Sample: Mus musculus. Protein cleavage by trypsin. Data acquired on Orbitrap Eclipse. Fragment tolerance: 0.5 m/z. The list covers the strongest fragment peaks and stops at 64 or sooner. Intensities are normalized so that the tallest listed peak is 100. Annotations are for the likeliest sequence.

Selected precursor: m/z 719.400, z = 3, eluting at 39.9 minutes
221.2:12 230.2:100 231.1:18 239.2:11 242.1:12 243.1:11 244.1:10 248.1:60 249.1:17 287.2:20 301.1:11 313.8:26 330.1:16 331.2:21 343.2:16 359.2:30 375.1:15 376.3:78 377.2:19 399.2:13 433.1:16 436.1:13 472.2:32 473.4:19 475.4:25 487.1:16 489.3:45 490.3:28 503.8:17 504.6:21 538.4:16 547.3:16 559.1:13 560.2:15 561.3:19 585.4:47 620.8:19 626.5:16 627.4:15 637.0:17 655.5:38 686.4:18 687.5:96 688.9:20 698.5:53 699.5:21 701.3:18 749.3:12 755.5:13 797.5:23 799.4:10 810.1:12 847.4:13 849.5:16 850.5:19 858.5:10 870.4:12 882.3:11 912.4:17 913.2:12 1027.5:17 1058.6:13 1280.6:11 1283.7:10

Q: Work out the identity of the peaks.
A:
ion	m/z
y1 +K[TMT6plex]	376.3
y2 +L	489.3
y3 +H	626.5
y3 2+	313.8
y4 +E	755.5
y5 +D	870.4
y7 +ST	1058.6
b1 +[TMT6plex]-E	359.2
b2 +I	472.2
b3 +I	585.4
b4 +L	698.5
b5 +V	797.5
b6 +D	912.4
b7 +D	1027.5
b11 2+	701.3
a1	331.2
y1 M+1	377.2
b4 M+1	699.5
b6 M+1	913.2

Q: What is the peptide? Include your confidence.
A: [TMT6plex]-EIILVDDASTDEHLK[TMT6plex]
P(correct): 0.99